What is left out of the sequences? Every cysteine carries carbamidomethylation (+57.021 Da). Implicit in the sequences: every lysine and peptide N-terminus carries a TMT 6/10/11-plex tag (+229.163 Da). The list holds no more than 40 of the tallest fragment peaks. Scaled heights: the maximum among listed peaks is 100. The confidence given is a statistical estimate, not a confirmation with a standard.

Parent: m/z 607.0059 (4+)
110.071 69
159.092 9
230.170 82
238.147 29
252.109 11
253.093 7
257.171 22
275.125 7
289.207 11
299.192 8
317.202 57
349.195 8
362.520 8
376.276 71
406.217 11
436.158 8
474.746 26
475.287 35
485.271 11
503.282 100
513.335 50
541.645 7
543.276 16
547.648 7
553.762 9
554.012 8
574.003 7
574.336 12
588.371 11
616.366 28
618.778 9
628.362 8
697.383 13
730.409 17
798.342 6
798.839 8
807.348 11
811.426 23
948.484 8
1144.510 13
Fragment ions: 503.28 [b2]; 230.17 [whole tag]; 376.28 [y1]; 110.07 [immonium H]; 317.20 [b1]; 513.34 [y2]; 475.29 [a2]; 616.37 [b3]; 474.75 [y6-H3PO4 2+]; 811.43 [y5-H3PO4]; 257.17 [y2 2+]; 730.41 [b4]; 543.28 [y7-H3PO4 2+]; 1144.51 [b8-H3PO4]; 697.38 [y4-H3PO4]; 289.21 [a1]; 252.11 [internal HN]; 406.22 [y5-H3PO4 2+]; 485.27 [b2-H2O]; 588.37 [a3]; 159.09 [immonium W]; 349.20 [y4-H3PO4 2+]; 948.48 [y6-H3PO4]; 628.36 [y3]; 275.13 [internal HH]; 253.09 [internal DH]
Sequence: SWINS[Phospho]DDDHHNS[Phospho]DHK
Confidence: almost certain
Modifications: phosphorylation on S5 and phosphorylation on S12
Matched intensity: 84%
Bonds covered: 7 of 14
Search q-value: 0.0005
Taxon: Plasmodium falciparum
Residues the ladder does not order: S5-S12

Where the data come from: organism=Plasmodium falciparum 3D7. Recorded for this sample: strain: 3D7 DiCre PP7-HA:loxP; material: schizonts (saponin-lysed parasite pellet); medium: RPMI 1640 with Albumax II in human erythrocytes; extract: SMOAC phosphopeptide enrichment, basic reversed-phase fractionation; tmt channels: vehicle (DMSO) vs rapamycin-induced PP7 disruption, 5 each; fraction: fraction 4. Peptides were produced with trypsin as the protease. Instrument used: Orbitrap Eclipse. Fragmentation used: HCD.